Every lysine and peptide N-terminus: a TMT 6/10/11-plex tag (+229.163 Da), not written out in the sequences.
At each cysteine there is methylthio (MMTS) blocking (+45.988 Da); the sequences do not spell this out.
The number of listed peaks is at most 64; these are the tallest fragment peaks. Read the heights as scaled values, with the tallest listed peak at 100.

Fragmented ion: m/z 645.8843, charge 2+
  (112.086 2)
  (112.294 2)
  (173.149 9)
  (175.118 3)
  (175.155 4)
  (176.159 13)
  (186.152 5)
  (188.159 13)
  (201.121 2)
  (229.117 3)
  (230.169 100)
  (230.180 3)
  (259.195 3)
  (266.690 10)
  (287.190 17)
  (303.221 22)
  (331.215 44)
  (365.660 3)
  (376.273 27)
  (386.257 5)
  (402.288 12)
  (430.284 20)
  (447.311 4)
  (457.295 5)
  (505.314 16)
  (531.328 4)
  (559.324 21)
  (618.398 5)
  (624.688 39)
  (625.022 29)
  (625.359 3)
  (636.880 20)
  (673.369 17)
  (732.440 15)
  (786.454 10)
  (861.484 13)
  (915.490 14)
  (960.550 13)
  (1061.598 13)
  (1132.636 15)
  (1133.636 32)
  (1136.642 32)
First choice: TVENLEK
Estimated confidence: almost certain
Chemical formula: C51[13C]8H101N11[15N]2O18
Theoretical neutral mass: 1289.7597 Da
Share of listed intensity explained: 59%
Peak annotations:
y1 376.27
y2 505.31
y3 618.40
y4 732.44
y5 861.48
y6 960.55
b1 331.22
b2 430.28
b3 559.32
b4 673.37
b5 786.45
b6 915.49
a1 303.22
a2 402.29
a3 531.33
precursor-H2O^2 636.88
int(VE-CO) 201.12
int(VE) 229.12
intact tag 230.17

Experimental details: Species listed for the study: Mus musculus and Rattus norvegicus. The proteins were cleaved with trypsin. The peptides were measured on Q Exactive HF.